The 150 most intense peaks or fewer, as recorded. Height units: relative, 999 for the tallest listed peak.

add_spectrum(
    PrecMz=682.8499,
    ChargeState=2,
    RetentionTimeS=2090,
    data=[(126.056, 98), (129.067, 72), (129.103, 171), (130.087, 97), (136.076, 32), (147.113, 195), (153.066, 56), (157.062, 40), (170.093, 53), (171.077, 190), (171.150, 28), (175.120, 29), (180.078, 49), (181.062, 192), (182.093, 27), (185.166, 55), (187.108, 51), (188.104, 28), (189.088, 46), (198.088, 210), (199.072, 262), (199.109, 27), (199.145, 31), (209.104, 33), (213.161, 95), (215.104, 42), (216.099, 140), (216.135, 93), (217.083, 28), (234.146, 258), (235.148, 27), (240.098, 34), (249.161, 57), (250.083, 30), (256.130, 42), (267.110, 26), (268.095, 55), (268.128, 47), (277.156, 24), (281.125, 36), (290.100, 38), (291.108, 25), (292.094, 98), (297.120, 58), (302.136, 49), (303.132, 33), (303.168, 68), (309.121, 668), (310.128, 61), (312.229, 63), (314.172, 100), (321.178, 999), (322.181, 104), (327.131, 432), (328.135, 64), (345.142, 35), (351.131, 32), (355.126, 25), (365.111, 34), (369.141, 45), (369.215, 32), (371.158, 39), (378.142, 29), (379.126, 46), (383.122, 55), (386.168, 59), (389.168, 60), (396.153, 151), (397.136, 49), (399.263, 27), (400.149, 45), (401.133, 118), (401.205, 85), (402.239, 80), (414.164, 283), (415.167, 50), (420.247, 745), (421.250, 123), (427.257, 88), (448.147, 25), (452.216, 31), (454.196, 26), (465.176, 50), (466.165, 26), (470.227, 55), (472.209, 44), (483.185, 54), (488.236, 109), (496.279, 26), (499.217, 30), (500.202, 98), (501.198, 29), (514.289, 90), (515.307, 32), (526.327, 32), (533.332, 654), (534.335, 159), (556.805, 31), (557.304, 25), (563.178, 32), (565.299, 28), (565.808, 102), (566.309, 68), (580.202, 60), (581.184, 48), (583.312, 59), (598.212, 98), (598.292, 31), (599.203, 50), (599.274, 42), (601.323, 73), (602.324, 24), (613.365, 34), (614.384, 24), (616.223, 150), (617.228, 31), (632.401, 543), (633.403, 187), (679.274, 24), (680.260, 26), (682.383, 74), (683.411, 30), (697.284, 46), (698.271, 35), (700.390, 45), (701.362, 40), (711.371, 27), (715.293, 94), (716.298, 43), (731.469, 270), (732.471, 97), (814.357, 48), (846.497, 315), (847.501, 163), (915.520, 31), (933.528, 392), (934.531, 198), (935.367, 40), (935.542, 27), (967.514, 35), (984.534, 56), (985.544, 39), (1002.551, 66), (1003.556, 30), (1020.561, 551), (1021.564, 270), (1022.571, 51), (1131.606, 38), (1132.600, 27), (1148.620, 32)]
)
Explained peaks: 147.113 = y1, 234.146 = y2, 321.178 = y3, 420.247 = y4, 533.332 = y5, 632.401 = y6, 731.469 = y7, 846.497 = y8, 933.528 = y9, 1020.561 = y10, 1148.620 = y11, 217.083 = b2, 345.142 = b3, 129.103 = y1-H2O, 130.087 = y1-NH3, 216.135 = y2-H2O, 303.168 = y3-H2O, 402.239 = y4-H2O, 614.384 = y6-H2O, 915.520 = y9-H2O, 1002.551 = y10-H2O, 565.808 = y11-H2O^2+, 199.072 = b2-H2O, 327.131 = b3-H2O, 414.164 = b4-H2O, 501.198 = b5-H2O, 616.223 = b6-H2O, 715.293 = b7-H2O, 814.357 = b8-H2O, 189.088 = a2, 171.150 = internal VV-CO, 185.166 = internal VI-CO, 187.108 = internal VS, 188.104 = internal SQ-CO, 198.088 = internal SQ-H2O, 199.145 = internal VV, 213.161 = internal VI, 215.104 = internal DV, 216.099 = internal SQ, 290.100 = internal SSD, 302.136 = internal SDV, 303.132 = internal SQS, 312.229 = internal VVI, 314.172 = internal DVV, 389.168 = internal SSDV, 399.263 = internal VIVS, 401.205 = internal SDVV, 427.257 = internal DVVI, 235.148 = y2 13C, 322.181 = y3 13C, 328.135 = b3-H2O 13C, 415.167 = b4-H2O 13C, 421.250 = y4 13C, 534.335 = y5 13C, 566.309 = y11-H2O^2+ 13C, 617.228 = b6-H2O 13C, 633.403 = y6 13C, 716.298 = b7-H2O 13C, 732.471 = y7 13C, 847.501 = y8 13C, 934.531 = y9 13C, 935.542 = y9 13C2, 1003.556 = y10-H2O 13C, 1021.564 = y10 13C, 1022.571 = y10 13C2
Call: Q[+0.9840]SQSSDVVIVSSK
Confidence: 70%
Next best: QSQ[+0.9840]SSDVVIVSSK [25%]
The fragments leave the site open.
Protein: Protein OS-9 (OS9, Q13438) | Position in protein: 54-66 | Species: Homo sapiens

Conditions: Sample: Homo sapiens. Fragmentation was done with HCD.